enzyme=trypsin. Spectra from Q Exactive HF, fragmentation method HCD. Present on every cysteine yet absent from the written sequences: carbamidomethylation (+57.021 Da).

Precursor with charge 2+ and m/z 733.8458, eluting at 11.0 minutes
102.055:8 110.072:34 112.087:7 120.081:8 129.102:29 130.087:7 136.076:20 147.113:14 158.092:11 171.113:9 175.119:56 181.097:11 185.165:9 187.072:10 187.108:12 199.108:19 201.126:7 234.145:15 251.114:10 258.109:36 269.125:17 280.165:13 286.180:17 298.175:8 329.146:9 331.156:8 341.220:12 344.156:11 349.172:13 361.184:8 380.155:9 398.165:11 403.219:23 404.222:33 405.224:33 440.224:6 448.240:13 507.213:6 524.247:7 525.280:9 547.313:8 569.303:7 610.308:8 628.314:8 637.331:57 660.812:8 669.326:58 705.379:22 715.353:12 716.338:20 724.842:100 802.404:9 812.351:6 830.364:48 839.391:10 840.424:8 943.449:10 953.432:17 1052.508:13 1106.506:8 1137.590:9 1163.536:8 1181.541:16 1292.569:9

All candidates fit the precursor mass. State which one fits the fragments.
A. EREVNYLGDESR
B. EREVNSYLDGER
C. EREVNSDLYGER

C fits best. Matched b and y fragment ions: 8 for A, 11 for B and 14 for C.

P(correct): 99%
Ion assignments: a1 = 102.055; imm(R-NH3) = 112.087; imm(Y) = 136.076; y1-NH3 = 158.092; y1 = 175.119; int. GE = 187.072; b2-NH3 = 269.125; y3-NH3 = 344.156; y3 = 361.184; b3-NH3 = 398.165; y4 = 524.247; y5 = 637.331; y11-NH3++ = 660.812; y11++ = 669.326; p-H2O++ = 724.842; b7-H2O = 812.351; b7 = 830.364; y7 = 839.391; b8 = 943.449; y8 = 953.432; y9 = 1052.508; b9 = 1106.506; b10 = 1163.536; y10 = 1181.541; b11 = 1292.569